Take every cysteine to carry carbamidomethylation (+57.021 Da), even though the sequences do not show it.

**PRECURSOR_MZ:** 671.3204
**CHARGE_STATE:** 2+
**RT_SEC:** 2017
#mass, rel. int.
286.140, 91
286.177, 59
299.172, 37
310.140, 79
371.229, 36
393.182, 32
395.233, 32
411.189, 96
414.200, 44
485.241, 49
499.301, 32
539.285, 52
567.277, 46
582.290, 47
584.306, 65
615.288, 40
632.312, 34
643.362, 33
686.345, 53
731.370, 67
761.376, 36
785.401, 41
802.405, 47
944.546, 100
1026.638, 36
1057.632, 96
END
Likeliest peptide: VADLNAFAETSGF (near certain, 99%)
Mods: none | Calculated monoisotopic mass: 1340.6248 Da | Intensity explained: 44% | Bonds covered: 6 of 12 | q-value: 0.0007 | Observed mass: 1340.626 Da | Peptide ends: one end was not made by the enzyme | Order not fixed by the main ion series: V1-D3, L4-A6, S11-F13
Peak annotations:
y3+	310.140
y4+	411.189
b3+	286.140
b6+	584.306
b7+	731.370
b8+	802.405
y4-H2O+	393.182
b6-NH3+	567.277
int LNA	299.172
int ADLN	414.200

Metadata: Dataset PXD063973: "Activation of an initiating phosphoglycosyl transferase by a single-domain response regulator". The biological material was derived from Myxococcus xanthus DK 1622. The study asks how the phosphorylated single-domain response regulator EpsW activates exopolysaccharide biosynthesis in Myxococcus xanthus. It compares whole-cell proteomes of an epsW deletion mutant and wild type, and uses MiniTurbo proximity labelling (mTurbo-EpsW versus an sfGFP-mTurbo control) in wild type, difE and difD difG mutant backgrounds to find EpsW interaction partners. Conditions of this sample: strain: DK1622 background; material: cells. Proteins were digested with trypsin. The mass spectrometer used was Orbitrap Exploris 480, with HCD as the fragmentation method.